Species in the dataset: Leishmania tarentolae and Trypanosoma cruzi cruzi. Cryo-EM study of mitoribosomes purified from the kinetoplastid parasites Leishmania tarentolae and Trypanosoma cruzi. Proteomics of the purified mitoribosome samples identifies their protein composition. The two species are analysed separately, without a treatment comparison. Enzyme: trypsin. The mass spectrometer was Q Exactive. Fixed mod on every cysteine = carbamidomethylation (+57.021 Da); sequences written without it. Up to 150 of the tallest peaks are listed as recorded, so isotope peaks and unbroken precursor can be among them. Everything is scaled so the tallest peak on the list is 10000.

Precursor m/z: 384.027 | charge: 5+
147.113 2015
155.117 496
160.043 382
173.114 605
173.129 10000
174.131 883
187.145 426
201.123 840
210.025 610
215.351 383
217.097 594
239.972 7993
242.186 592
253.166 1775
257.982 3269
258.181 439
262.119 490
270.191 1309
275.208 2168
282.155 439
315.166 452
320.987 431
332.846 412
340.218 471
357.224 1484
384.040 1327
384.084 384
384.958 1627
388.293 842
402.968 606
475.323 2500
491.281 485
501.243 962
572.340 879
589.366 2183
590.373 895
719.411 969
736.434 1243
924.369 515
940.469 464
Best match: SLRPLDRQTIFNSIKK - 99%
Modified residues: none
Intensity explained: 57%
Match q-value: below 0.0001
Precursor neutral mass: 1915.099 Da
Order not fixed by the main ion series: S1-L2, P4-I10
Peak identities:
147.11 → y1
275.21 → y2
388.29 → y3
475.32 → y4
589.37 → y5
736.43 → y6
201.12 → b2
357.22 → b3
258.18 → y2-NH3
572.34 → y5-NH3
719.41 → y6-NH3
173.13 → a2
242.19 → IK internal
262.12 → FN internal
270.19 → LR internal
315.17 → NSI internal
501.24 → DRQT internal
174.13 → a2 13C
590.37 → y5 13C